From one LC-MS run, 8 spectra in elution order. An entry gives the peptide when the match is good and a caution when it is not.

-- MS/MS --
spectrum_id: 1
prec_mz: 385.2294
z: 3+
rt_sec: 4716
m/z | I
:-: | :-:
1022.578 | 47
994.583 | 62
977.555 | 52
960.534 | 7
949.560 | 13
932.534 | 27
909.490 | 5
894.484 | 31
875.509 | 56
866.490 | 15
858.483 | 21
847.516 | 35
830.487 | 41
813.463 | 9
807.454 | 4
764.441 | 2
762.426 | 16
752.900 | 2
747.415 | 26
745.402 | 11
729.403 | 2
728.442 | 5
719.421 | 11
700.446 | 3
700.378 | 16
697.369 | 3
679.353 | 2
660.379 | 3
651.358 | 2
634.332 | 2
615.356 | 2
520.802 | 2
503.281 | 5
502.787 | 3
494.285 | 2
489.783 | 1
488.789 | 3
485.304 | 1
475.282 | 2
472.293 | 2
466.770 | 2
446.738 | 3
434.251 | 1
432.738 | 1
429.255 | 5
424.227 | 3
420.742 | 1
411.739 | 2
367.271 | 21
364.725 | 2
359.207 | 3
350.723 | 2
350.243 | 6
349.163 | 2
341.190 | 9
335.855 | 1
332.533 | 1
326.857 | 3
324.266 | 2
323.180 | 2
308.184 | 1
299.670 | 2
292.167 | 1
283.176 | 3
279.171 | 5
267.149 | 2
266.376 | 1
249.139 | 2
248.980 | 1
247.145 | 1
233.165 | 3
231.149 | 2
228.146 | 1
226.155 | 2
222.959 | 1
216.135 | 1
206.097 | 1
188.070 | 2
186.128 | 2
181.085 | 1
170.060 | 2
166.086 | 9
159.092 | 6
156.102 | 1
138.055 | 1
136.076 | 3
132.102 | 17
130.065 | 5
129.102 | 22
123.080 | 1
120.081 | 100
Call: KSKRDLFFL
Probability correct: 0.90
Chemical formula: C55H88N14O13 | Monoisotopic mass: 1152.6655 Da | Cleavages seen: 5 of 8 | Order not shown by the fragments: K1-S2, K3-D5
Peak identities: 120.08 [F immonium]; 132.10 [y1]; 216.14 [b2]; 279.17 [y2]; 299.67 [b5-NH3 2+]; 308.18 [b5 2+]; 364.73 [b6 2+]; 429.26 [b7-H2O 2+]; 502.79 [b8-H2O 2+]; 503.28 [b8-NH3 2+]; 615.36 [b5]; 700.45 [a6]; 728.44 [b6]; 847.52 [a7]; 858.48 [b7-NH3]; 875.51 [b7]; 994.58 [a8]; 1022.58 [b8]

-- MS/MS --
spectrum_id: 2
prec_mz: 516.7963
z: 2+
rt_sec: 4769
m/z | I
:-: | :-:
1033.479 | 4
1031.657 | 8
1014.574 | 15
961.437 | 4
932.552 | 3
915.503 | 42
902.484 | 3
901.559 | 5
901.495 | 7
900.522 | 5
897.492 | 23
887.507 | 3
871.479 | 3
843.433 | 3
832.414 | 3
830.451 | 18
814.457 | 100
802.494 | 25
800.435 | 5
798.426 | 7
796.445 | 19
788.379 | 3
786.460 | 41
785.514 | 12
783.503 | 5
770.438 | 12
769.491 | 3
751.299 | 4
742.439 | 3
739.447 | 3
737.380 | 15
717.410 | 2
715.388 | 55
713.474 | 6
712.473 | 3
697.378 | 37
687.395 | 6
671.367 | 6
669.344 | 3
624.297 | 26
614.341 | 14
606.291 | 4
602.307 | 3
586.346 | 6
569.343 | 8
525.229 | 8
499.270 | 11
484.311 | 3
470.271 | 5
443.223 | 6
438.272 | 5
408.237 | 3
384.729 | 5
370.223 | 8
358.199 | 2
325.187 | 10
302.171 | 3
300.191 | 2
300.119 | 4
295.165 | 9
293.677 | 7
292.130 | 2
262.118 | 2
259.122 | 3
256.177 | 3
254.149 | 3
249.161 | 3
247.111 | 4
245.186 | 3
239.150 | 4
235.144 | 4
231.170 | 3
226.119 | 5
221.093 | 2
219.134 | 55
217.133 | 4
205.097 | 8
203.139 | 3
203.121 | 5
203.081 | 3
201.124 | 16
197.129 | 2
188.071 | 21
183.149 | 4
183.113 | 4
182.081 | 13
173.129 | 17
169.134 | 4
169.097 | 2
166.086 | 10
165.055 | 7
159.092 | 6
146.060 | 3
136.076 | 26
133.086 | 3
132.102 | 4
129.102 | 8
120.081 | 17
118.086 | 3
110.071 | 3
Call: VRNPFTVTV
Probability correct: 0.95
Chemical formula: C47H77N13O13 | Monoisotopic mass: 1031.5764 Da | Cleavages seen: 6 of 8 | Order not shown by the fragments: V1-R2, P4-F5
Peak identities: 118.09 [y1]; 120.08 [F immonium]; 201.12 [y2-H2O]; 219.13 [y2]; 239.15 [b2-NH3]; 256.18 [b2]; 300.19 [y3-H2O]; 302.17 [TVT internal]; 358.20 [b6 2+]; 370.22 [b3]; 586.35 [a5]; 614.34 [b5]; 687.40 [a6]; 697.38 [b6-H2O]; 715.39 [b6]; 786.46 [a7]; 796.45 [b7-H2O]; 814.46 [b7]; 887.51 [a8]; 897.49 [b8-H2O]; 915.50 [b8]

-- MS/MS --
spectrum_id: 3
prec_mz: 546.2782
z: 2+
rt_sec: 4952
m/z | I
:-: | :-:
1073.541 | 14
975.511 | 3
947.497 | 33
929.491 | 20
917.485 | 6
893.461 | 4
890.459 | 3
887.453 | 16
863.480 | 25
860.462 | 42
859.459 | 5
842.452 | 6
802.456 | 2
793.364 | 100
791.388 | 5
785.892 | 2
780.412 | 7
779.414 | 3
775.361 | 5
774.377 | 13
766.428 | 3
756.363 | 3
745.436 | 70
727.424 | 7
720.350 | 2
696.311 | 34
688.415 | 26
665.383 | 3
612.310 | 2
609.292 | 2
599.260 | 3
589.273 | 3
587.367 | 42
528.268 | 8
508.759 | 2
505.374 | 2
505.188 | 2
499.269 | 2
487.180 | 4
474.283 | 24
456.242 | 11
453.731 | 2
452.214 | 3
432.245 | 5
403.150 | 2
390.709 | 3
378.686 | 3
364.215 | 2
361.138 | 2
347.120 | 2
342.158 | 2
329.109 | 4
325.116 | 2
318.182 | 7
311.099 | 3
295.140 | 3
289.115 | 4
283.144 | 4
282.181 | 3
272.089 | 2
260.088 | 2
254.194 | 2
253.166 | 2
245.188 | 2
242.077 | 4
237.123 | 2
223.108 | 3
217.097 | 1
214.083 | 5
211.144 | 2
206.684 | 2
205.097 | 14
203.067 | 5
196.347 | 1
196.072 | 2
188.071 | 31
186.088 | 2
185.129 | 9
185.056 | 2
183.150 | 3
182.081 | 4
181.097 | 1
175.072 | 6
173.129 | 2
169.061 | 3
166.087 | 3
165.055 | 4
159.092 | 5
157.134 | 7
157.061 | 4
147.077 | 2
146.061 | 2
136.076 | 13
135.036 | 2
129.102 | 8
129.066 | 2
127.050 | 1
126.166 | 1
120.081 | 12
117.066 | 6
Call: GSSDGTIRLW
Probability correct: 0.75
Runners-up: SSGDGTLRLW [0.10]
The evidence is split between these peptides.
Peak identities, assuming the first: 117.07 [a2]; 127.05 [b2-H2O]; 147.08 [SS-CO internal]; 157.06 [SS-H2O internal]; 159.09 [W immonium]; 175.07 [SS internal]; 185.06 [SD-H2O internal]; 203.07 [SD internal]; 205.10 [y1]; 214.08 [b3-H2O]; 242.08 [SDG-H2O internal]; 260.09 [SDG internal]; 318.18 [y2]; 329.11 [b4-H2O]; 347.12 [b4]; 361.14 [SDGT internal]; 364.22 [y6-H2O 2+]; 378.69 [b8-H2O 2+]; 474.28 [y3]; 487.18 [b6-H2O]; 505.19 [b6]; 508.76 [y9-H2O 2+]; 587.37 [y4]; 688.42 [y5]; 727.42 [y6-H2O]; 745.44 [y6]; 756.36 [b8-H2O]; 774.38 [b8]; 842.45 [y7-H2O]; 859.46 [a9]; 860.46 [y7]; 887.45 [b9]; 929.49 [y8-H2O]; 947.50 [y8]

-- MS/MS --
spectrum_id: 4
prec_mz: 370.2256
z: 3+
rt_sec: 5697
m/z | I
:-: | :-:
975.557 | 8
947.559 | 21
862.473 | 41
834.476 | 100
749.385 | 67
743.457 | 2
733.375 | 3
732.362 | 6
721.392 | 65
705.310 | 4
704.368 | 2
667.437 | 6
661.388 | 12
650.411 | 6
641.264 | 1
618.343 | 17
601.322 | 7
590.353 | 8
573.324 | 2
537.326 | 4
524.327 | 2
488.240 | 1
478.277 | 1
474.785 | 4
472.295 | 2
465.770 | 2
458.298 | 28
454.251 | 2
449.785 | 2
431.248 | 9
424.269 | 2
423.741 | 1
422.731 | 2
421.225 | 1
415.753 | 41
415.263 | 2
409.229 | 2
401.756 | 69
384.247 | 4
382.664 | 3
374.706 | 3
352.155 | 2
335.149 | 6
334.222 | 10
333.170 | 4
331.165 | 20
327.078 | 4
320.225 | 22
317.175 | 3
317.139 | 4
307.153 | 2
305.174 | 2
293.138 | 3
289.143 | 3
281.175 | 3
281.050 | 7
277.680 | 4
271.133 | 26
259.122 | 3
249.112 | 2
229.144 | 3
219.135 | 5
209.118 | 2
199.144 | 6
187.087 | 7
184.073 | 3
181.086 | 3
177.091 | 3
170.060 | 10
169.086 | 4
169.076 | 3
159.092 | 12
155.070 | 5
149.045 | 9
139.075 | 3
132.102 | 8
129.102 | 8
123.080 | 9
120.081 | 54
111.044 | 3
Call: RARLGLYIF
Probability correct: 0.85
Chemical formula: C53H85N15O11 | Monoisotopic mass: 1107.6553 Da | Cleavages seen: 5 of 8 | Order not shown by the fragments: R1-R3, L4-G5
Peak identities: 120.08 [F immonium]; 277.68 [b5 2+]; 334.22 [b6 2+]; 384.25 [b3]; 415.75 [b7 2+]; 472.30 [b8 2+]; 537.33 [b5-NH3]; 650.41 [b6-NH3]; 667.44 [b6]

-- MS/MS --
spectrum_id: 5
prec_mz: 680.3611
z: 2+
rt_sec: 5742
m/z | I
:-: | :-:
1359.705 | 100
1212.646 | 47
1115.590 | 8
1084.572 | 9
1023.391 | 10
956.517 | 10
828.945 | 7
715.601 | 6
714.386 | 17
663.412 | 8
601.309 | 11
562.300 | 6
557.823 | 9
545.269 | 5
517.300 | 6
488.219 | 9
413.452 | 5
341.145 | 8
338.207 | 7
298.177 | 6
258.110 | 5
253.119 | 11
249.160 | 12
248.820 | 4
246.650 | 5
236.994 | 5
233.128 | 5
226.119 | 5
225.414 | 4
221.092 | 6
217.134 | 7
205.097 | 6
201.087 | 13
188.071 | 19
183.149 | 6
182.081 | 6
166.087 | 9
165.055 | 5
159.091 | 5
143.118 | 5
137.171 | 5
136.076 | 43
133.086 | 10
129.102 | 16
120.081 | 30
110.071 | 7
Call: unassigned

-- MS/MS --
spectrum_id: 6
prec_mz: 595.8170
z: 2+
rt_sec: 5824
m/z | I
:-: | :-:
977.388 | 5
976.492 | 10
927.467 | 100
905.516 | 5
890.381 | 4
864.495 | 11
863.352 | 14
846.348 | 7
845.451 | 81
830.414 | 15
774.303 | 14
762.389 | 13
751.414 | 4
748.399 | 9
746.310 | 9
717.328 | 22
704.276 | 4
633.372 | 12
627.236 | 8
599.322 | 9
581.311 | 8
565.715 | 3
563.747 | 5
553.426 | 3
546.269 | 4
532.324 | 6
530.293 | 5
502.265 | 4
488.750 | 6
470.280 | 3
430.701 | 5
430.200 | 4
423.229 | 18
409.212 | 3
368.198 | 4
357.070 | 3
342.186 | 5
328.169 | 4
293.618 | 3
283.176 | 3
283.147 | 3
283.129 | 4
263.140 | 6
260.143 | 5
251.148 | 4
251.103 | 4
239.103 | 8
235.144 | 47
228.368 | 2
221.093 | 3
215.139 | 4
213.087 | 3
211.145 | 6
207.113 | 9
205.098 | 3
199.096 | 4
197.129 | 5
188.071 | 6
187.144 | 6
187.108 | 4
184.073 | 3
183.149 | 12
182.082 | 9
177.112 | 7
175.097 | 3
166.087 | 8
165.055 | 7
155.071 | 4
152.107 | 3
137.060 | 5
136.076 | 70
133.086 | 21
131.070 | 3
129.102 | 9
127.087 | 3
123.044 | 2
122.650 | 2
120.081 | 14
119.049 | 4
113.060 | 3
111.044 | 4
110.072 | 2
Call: LTMPDTPRLF
Probability correct: 0.98
Chemical formula: C54H87N13O15S | Monoisotopic mass: 1189.6165 Da | Cleavages seen: 6 of 9 | Order not shown by the fragments: L1-T2, P7-L9
Peak identities: 120.08 [F immonium]; 166.09 [y1]; 187.14 [a2]; 197.13 [b2-H2O]; 215.14 [b2]; 328.17 [b3-H2O]; 423.23 [y7 2+]; 488.75 [y8 2+]; 532.32 [y4]; 633.37 [y5]; 748.40 [y6]; 845.45 [y7]; 976.49 [y8]

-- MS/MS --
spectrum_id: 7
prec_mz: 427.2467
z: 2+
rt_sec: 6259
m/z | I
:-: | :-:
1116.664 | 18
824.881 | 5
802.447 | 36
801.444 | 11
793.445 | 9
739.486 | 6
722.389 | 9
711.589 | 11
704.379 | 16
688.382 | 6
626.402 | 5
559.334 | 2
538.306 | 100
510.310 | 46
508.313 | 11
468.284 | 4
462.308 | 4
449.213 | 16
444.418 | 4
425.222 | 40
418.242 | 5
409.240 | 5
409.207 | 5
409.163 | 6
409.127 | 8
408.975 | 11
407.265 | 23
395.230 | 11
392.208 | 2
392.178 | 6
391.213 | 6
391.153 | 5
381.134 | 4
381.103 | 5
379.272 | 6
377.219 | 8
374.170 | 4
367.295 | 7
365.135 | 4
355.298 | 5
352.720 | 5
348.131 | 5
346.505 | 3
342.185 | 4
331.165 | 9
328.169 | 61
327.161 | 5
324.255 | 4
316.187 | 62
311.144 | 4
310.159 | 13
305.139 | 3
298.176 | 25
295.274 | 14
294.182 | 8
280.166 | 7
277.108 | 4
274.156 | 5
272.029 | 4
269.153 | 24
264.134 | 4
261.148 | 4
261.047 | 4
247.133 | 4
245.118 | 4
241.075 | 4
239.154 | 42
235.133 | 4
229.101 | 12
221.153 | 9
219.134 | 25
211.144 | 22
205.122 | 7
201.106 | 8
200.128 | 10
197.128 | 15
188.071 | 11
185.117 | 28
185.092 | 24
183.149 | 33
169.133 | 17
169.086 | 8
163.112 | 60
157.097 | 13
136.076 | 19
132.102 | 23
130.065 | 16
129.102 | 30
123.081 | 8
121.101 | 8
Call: MPVPIPSL
Probability correct: 0.95
Chemical formula: C40H68N8O10S | Monoisotopic mass: 852.4779 Da | Cleavages seen: 6 of 7 | Order not shown by the fragments: M1-P2
Peak identities: 132.10 [y1]; 201.11 [a2]; 219.13 [y2]; 229.10 [b2]; 294.18 [PVP internal]; 298.18 [y3-H2O]; 310.16 [b3-H2O]; 316.19 [y3]; 328.17 [b3]; 395.23 [PIPS internal]; 407.27 [PVPI internal]; 418.24 [precursor-H2O 2+]; 425.22 [b4]; 508.31 [y5-H2O]; 510.31 [a5]; 538.31 [b5]; 704.38 [b7-H2O]; 722.39 [b7]

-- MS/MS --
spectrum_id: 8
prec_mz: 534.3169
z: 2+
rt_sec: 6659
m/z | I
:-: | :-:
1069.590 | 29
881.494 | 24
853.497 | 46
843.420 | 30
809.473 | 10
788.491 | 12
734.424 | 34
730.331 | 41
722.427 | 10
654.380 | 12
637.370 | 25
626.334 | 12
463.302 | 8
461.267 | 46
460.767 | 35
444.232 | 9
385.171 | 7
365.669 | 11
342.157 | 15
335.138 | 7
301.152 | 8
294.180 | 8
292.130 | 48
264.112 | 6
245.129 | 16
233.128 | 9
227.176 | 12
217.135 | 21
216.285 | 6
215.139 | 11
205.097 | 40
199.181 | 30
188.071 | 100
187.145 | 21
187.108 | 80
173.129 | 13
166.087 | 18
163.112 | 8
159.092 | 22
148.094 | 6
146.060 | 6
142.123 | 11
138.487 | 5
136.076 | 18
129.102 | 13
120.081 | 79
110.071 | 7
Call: not identified

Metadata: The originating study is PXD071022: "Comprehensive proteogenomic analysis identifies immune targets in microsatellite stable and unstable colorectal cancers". This sample is of Homo sapiens origin. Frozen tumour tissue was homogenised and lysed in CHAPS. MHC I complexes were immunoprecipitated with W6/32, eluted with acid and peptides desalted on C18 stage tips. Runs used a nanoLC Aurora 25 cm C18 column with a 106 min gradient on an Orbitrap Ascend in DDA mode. Sample details: material: primary tumor tissue (colon); clinical group: colorectal adenocarcinoma; extract: HLA class I peptides (W6/32 immunoprecipitation). Digestion enzyme: none used. Instrument | Orbitrap Ascend.